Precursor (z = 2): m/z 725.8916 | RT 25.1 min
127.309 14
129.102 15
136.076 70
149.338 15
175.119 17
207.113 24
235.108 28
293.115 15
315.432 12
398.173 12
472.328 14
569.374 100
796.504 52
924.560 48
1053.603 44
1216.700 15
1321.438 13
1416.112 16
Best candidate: YAYEQNIPVVVR [0.90]
Modifications: none
Elemental formula: C67H103N17O19
Calculated monoisotopic mass: 1449.7616 Da
Precursor mass error: +4.8 ppm
Backbone bonds with an ion: 7 of 11
Protein's organism: Eubacterium maltosivorans
Observed mass: 1449.769 Da
Peak annotations: y1 175.12, y4 472.33, y5 569.37, y7 796.50, y8 924.56, y9 1053.60, b2 235.11, b3 398.17, a2 207.11, internal YE 293.12, imm Y 136.08

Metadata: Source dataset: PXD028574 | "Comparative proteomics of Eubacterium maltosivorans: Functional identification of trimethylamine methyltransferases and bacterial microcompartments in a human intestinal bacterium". The biological source of the sample is Eubacterium maltosivorans. The proteins underwent trypsin digestion. Which instrument and fragmentation? Orbitrap Exploris 480 and HCD.